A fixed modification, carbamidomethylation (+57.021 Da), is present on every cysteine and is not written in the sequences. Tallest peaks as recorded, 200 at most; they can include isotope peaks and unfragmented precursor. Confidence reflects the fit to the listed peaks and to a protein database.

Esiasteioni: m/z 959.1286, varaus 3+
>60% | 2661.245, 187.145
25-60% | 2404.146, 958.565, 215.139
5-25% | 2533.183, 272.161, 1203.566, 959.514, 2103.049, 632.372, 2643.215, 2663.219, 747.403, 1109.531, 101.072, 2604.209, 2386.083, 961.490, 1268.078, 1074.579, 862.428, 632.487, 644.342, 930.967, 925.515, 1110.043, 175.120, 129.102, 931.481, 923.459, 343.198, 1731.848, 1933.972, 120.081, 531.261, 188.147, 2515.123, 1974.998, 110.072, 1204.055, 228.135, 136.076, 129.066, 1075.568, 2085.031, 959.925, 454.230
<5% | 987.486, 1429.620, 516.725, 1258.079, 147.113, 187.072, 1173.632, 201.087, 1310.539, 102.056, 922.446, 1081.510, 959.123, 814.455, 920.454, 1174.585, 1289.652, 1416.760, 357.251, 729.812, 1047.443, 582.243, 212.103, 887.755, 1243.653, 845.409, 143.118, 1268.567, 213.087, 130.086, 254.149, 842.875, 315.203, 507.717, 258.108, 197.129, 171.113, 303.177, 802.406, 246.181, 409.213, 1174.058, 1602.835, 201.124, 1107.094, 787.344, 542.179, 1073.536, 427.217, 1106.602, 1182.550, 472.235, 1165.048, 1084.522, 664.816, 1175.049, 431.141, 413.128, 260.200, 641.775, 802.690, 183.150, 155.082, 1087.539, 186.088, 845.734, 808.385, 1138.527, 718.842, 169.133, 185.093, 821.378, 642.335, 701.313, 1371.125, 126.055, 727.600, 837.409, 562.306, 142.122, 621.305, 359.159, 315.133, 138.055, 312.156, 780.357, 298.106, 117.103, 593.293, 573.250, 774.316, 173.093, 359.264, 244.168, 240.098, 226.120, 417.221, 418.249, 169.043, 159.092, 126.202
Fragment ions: y1+ = 147.11 | y5+ = 632.37 | y6+ = 747.40 | y7+ = 862.43 | y8+ = 961.49 | y9+ = 1074.58 | y10+ = 1173.63 | y12+ = 1416.76 | y14+ = 1602.84 | y15+ = 1731.85 | y16++ = 930.97 | y17++ = 987.49 | y18+ = 2103.05 | y19++ = 1109.53 | y20++ = 1174.06 | y21+ = 2404.15 | y22+ = 2533.18 | y23+ = 2604.21 | y24+ = 2661.25 | y24+++ = 887.76 | b2+ = 215.14 | b3+ = 272.16 | b4+ = 343.20 | b5+ = 472.24 | y1-H2O+ = 129.10 | y1-NH3+ = 130.09 | y7-NH3+ = 845.41 | y16-NH3++ = 922.45 | y18-H2O+ = 2085.03 | y20-H2O++ = 1165.05 | y21-H2O+ = 2386.08 | y22-H2O++ = 1258.08 | y24-H2O+ = 2643.22 | b2-H2O+ = 197.13 | b3-H2O+ = 254.15 | b5-H2O+ = 454.23 | b16-H2O++ = 842.88 | a2+ = 187.15 | a3+ = 244.17 | a4+ = 315.20 | precursor+++ = 959.12 | int(GA-CO) = 101.07 | int(GA) = 129.07 | int(LG-CO) = 143.12 | int(LG) = 171.11 | int(AE-CO) = 173.09 | int(EG) = 187.07 | int(AE) = 201.09 | int(SL) = 201.12 | int(GAE-H2O) = 240.10 | int(GAE) = 258.11 | int(GAEG) = 315.13 | int(EGED) = 431.14 | imm E = 102.06 | a2+ M+1 = 188.15
Match: TLGAEGEDEIEEGEKDVLVDDSLREK 99%
Precursor error: +0.7 ppm | Matched intensity: 63% | Bond coverage: 19 of 25 | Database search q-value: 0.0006 | Protein's organism: Trypanosoma brucei

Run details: The origin of the sample is Trypanosoma brucei. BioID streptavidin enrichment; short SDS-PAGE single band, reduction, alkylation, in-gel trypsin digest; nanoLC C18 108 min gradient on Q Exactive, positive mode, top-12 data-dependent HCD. Experimental condition: material: cells; time: bloodstream form. Proteolysis: trypsin. Acquired on Q Exactive. Where isotope peaks gave a fragment's charge, it was converted to its singly charged m/z.